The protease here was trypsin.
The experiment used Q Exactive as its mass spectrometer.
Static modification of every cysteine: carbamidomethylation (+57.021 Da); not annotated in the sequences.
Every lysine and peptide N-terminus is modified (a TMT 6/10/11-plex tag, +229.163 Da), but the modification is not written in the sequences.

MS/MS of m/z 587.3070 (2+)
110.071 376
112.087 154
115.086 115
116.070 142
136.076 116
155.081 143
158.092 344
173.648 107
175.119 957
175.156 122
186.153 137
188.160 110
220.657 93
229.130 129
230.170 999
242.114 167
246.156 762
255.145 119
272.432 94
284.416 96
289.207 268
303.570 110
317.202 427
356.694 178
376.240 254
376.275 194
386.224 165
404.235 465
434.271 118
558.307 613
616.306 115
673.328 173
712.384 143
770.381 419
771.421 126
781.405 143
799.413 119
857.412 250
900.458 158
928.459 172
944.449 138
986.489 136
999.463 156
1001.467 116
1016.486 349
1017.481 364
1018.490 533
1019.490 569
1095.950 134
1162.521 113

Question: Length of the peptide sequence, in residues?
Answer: Number of residues: 10.

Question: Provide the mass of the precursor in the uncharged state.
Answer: The calculation (m/z − 1.00728) × 2 returns 1172.599 Da.

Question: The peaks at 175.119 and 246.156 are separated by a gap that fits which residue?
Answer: Gap 71.037: alanine (A), residue mass 71.037.

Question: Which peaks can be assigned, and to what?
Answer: whole tag 230.170 | y1 175.119 | y2 246.156 | b4 558.307 | b2 404.235 | b1 317.202 | y8 770.381 | y1-NH3 158.092 | a1 289.207 | a2 376.240 | y9 857.412 | y7 673.328 | b8 928.459 | internal SPG 242.114 | b2-H2O 386.224 | a8 900.458 | imm. R-NH3 112.087 | b7-H2O 781.405 | internal PG 155.081 | b6 712.384 | y2-NH3 229.130 | a7 771.421 | b7 799.413 | y6 616.306

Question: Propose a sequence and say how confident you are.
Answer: SSPGPGSEAR, probability 0.99

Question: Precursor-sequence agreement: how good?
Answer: With a calculated m/z of 587.3067, the error comes to +0.5 ppm.

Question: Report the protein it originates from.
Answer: Ataxin-2-like protein (ATXN2L, Q8WWM7), residues 390 to 399.

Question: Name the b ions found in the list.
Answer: b1, b2, b4, b6, b7 and b8.

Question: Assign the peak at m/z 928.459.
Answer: The peak at m/z 928.459 is assigned to b8, which represents the first 8 residues (SSPGPGSE), charge 1+.